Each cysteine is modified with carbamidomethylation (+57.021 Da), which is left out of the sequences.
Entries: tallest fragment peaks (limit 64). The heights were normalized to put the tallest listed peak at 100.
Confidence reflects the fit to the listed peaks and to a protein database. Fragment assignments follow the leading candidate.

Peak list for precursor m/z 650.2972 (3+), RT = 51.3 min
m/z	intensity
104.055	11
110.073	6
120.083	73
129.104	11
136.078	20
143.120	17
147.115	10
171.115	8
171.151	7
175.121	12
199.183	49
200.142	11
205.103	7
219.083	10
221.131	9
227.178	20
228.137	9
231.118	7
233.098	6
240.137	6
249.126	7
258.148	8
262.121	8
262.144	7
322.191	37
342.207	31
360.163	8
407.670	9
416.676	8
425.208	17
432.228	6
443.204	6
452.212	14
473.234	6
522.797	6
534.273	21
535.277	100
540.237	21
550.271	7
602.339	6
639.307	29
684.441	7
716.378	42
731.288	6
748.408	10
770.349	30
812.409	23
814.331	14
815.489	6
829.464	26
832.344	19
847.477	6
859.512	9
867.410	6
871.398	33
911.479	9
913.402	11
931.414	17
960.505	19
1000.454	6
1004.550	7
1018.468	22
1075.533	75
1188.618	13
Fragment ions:
mz,ion
104.055,M immonium
110.073,H immonium
120.083,F immonium
129.104,y1-H2O+
136.078,Y immonium
147.115,y1+
219.083,b2+
262.144,y2+
407.670,b7-H2O++
416.676,b7++
425.208,y3+
540.237,y4+
550.271,y9-H2O++
639.307,y5+
731.288,b6+
770.349,y6+
814.331,b7-H2O+
832.344,b7+
867.410,b8-CH4SO+
871.398,y7+
913.402,b8-H2O+
931.414,b8+
1000.454,y8-H2O+
1018.468,y8+
Candidate: AM[Oxidation]M[Oxidation]HLDTVFTMVDYDK
Reliability: 99%
Other candidates: none
Mods: oxidation on M2 and oxidation on M3
Elemental formula: C84H129N19O28S3
Calculated mass: 1947.8417 Da
Matched intensity: 37%
Bond coverage: 11 of 15
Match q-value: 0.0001
Protein: Arginine deiminase (arcA, A0AAW9JM70)
Location: 267-282
Residues whose order the peaks leave open: A1-M2, M3-D6

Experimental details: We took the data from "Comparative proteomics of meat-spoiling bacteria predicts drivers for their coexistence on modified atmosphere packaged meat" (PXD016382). enzyme=trypsin. Mass spectrometer: Q Exactive HF-X. Fragmentation method: HCD.